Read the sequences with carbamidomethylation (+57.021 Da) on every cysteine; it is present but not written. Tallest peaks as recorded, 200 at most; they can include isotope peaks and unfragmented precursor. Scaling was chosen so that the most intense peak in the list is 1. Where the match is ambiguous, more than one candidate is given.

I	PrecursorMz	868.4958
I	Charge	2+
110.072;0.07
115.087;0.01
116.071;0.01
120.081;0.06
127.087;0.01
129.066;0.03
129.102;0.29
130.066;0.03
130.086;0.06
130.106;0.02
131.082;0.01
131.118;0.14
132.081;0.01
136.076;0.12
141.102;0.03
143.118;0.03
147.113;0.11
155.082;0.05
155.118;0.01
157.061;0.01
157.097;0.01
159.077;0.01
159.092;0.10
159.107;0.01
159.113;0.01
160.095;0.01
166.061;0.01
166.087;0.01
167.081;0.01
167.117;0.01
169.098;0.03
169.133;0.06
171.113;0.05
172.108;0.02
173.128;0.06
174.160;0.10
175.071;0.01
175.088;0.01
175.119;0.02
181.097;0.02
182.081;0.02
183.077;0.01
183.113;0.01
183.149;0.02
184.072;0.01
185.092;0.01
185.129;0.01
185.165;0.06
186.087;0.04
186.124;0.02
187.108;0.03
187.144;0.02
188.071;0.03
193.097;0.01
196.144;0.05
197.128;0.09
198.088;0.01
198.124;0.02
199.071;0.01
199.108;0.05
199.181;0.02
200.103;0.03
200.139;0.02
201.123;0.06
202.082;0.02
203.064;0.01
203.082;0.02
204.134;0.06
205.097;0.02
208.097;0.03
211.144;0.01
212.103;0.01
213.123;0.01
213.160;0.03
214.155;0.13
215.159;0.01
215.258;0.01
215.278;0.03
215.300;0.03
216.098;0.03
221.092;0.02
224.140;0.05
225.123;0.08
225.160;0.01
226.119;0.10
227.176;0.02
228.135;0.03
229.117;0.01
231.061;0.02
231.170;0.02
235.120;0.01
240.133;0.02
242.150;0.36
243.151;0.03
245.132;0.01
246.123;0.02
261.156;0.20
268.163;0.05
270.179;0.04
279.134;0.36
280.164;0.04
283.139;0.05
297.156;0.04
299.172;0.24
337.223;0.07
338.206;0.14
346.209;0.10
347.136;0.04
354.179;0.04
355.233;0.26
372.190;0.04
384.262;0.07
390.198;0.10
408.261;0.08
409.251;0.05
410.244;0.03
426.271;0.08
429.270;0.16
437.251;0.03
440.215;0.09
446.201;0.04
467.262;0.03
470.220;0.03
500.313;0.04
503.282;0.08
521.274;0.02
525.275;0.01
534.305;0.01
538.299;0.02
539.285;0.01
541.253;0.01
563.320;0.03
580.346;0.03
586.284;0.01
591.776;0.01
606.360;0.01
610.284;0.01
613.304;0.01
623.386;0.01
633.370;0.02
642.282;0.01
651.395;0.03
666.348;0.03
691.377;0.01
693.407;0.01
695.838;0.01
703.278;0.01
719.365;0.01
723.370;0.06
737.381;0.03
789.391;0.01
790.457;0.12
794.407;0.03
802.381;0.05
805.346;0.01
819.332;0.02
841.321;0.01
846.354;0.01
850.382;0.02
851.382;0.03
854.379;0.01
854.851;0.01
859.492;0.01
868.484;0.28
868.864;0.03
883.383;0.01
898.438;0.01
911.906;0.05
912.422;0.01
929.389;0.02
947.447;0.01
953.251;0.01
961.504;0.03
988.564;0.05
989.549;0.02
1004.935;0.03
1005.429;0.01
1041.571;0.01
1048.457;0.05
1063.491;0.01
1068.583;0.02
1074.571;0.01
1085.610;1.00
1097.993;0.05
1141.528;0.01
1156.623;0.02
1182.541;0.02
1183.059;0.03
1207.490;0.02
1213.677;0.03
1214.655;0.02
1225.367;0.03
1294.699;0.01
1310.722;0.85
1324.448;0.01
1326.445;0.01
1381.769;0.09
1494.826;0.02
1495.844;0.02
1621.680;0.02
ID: QLLAPGAPPTPGPPLGPR (confidence 90%)
Modifications: none
Theoretical neutral mass: 1734.9781 Da
Cleavages seen: 10 of 17
Species: Mus musculus
Measured neutral mass: 1734.977 Da
Residues the ladder does not order: Q1-L2, P9-T10, G12-P17
Assignments: y11 1085.610 | y14 1310.722 | b2 242.150 | b3 355.233 | b3-17 338.206 | a2 214.155 | y8 790.457 | int(APG) 226.119 | y15 1381.769 | b4-18 408.261 | b4 426.271 | b2-17 225.123 | b3-18 337.223 | int(PG) 155.082 | y10 988.564 | int(LG) 171.113 | int(PT) 199.108 | b2-18 224.140 | int(APGA) 297.156 | int(AP) 169.098 | y13 1213.677 | y9-18^2 437.251 | int(LG-28) 143.118 | b6 580.346 | b2 isotope 243.151 | b6-17 563.320 | int(GA) 129.066 | int(AP-28) 141.102 | int(LL) 227.176 | int(PGAPPT) 521.274 | int(PL-28) 183.149 | int(PT-18) 181.097 | int(LL-28) 199.181 | y1 175.119 | b7-18 633.370 | y11-17 1068.583 | y11-18^2 534.305 | int(PG-28) 127.087 | a2 isotope 215.159 | int(LA) 185.129 | y7 693.407 | y15^2 691.377 | parent-18^2 859.492 | int(PL) 211.144

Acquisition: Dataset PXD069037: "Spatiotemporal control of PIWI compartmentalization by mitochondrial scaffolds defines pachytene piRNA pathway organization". Sample source (organism): Mus musculus. Sample details: material: testis; genotype: wild type; time: adult; extract: immunoprecipitate. The protease here was trypsin. Data acquired on Q Exactive. Fragments with a clear isotope pattern were recalculated as singly charged ions.